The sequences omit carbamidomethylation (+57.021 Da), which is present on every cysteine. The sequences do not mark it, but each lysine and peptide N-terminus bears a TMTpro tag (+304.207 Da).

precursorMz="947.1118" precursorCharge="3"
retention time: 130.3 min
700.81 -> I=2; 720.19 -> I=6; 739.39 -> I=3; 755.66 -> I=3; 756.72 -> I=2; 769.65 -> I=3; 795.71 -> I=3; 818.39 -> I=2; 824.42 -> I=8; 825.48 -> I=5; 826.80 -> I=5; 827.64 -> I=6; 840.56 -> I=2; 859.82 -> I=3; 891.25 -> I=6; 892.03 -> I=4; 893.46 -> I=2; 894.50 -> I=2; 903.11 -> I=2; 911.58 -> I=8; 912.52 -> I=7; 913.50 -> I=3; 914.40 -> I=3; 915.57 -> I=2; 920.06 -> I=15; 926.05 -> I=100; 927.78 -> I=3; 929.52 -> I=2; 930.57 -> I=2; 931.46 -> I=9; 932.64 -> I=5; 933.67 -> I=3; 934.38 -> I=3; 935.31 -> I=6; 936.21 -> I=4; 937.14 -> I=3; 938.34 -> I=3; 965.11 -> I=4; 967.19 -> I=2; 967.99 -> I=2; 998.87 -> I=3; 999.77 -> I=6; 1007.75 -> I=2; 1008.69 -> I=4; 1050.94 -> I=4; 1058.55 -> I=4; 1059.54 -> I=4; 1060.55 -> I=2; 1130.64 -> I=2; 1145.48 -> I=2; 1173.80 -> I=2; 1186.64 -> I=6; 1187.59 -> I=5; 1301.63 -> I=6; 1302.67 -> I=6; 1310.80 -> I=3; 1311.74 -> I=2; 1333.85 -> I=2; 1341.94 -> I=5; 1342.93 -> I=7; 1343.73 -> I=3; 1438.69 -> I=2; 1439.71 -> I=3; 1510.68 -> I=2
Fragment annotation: y_9 = 911.58, y_8 = 824.42, y_12 = 1302.67, y_8 isotope = 825.48, y_10 = 1058.55, y_13 = 1439.71, b_4 = 739.39, y_9-H2O = 893.46, y_14 = 1510.68, b_5 = 840.56, b_17++ = 1130.64
Top hit: AM[+15.9949]TDTFTLQAHDQ[+0.9840]FSPFSSSSGR (confidence 0.90)
PTMs: oxidation on M2 and deamidation on Q13; Elemental formula: C116[13C]7H184N30[15N]2O43S; Monoisotopic mass: 2838.3091 Da; Error: +1.6 ppm; Intensity explained: 13%; Species: Homo sapiens; Residues whose order the peaks leave open: A1-D4, F6-Q9, D12-Q13, P16-F17, S18-R23

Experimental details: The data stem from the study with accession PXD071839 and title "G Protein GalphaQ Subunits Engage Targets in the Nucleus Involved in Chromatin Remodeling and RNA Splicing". The analysed material came from Homo sapiens. Sample conditions: strain: HEK293A; material: cells; extract: streptavidin pulldown of biotinylated proteins; multiplexed conditions: Galphaq(Q209L)-TurboID, Galphaq(wild type)-TurboID, TurboID-CaaX control. The protein sample was treated with trypsin for digestion. Tandem mass spectra were obtained on Orbitrap Fusion by means of CID fragmentation. MS2 resolution: low (0.5 m/z tolerance).